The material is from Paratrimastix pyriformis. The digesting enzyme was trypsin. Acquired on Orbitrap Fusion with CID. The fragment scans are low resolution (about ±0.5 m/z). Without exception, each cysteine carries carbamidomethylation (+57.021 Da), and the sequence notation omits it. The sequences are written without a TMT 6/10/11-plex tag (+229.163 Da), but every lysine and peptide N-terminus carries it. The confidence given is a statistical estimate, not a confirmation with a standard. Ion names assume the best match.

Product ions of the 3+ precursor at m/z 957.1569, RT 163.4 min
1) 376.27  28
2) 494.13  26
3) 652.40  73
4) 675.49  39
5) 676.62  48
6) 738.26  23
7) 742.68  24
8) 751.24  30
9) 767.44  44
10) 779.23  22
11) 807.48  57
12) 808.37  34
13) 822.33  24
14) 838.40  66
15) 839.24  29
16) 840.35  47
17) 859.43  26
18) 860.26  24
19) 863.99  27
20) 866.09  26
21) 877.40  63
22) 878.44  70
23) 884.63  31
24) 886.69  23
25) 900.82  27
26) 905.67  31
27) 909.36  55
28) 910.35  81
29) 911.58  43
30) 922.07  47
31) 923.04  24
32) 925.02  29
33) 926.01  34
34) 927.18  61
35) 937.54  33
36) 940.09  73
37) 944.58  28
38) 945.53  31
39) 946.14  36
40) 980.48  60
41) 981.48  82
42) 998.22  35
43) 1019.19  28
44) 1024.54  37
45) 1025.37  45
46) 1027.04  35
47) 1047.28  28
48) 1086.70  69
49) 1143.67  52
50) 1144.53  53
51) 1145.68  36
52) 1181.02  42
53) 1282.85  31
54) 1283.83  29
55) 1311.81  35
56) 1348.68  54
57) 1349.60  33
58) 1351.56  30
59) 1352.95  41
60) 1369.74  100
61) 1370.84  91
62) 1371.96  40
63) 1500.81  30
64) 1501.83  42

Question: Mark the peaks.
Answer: 652.40 = y5; 767.44 = y6 +D; 838.40 = y7 +A; 909.36 = y8 +A; 980.48 = y9 +A; 1143.67 = y10 +Y; 1500.81 = y13 +PFL; 751.24 = y13++; 675.49 = b4; 877.40 = b6 +MA; 1024.54 = b7 +F; 1369.74 = b10 +EES; 807.48 = b12++ +PF; 863.99 = b13++ +L; 945.53 = b14++ +Y; 981.48 = b15++ +A; 859.43 = b6-H2O or y15++; 839.24 = y7 13C; 1370.84 = b10 13C

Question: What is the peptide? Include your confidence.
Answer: GLFQMAFEESPFLYAAADQVHLR
Estimated probability: 0.99
Close rivals: -

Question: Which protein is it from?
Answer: tRNA-splicing endonuclease positive effector (PAPYR_10549, A0ABQ8U5S2), residues 2730 to 2752.

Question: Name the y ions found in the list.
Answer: y5, y6, y7, y8, y9, y10 and y13.